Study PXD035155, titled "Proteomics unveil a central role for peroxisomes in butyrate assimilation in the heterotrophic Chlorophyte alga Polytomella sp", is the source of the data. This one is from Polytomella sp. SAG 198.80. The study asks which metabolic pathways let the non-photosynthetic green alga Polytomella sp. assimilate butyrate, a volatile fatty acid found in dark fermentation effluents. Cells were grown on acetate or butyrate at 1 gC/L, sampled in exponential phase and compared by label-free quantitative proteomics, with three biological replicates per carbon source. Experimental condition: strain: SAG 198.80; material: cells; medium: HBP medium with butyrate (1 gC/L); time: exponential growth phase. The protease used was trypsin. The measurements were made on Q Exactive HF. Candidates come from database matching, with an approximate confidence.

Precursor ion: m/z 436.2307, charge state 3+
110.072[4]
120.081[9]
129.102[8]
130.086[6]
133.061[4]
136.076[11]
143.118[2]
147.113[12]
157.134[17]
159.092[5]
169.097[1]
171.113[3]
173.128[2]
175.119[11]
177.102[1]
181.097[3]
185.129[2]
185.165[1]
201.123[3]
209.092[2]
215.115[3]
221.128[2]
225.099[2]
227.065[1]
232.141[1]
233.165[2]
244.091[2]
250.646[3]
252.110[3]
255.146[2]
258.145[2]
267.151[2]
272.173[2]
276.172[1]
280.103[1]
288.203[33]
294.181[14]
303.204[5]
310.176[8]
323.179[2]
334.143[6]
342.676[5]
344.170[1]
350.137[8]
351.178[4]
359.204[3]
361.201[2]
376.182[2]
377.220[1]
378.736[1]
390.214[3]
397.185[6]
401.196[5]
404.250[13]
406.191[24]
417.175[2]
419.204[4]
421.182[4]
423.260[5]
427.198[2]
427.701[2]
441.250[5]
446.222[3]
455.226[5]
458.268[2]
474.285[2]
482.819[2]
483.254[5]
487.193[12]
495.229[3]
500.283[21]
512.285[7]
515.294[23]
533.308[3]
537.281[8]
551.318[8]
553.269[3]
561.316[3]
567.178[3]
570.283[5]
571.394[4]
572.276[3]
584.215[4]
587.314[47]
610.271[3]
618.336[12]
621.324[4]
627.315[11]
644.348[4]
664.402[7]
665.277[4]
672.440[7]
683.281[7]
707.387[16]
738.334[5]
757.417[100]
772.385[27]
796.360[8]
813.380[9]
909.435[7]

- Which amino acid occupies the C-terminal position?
  K, that is, lysine.

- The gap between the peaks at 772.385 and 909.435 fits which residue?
  Observed 137.050, residue mass 137.059, matched to histidine (H).

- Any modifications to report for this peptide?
  Modifications to report: none.

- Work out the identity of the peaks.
  147.113 is y1; 310.176 is y2; 423.260 is y3; 772.385 is y6; 909.435 is y7; 455.226 is y7²⁺; 185.129 is b2; 129.102 is y1-H2O; 130.086 is y1-NH3; 446.222 is y7-H2O²⁺; 553.269 is y9-NH3²⁺; 572.276 is b10-NH3²⁺; 157.134 is a2; 110.072 is imm H; 120.081 is imm F; 136.076 is imm Y

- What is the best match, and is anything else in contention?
  AIVNHSFDLYK, 99%

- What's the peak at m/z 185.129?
  The peak at m/z 185.129 comes from b2, that is, the first 2 residues (AI), charge 1+.

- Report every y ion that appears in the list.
  y1, y2, y3, y6 and y7.

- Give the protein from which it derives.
  inorganic diphosphatase (PPAR00522_LOCUS17144, A0A7S0YRN4, Polytomella parva), residues 169 to 179.

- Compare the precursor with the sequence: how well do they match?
  The m/z calculates to 436.2312, so the error is -1.1 ppm.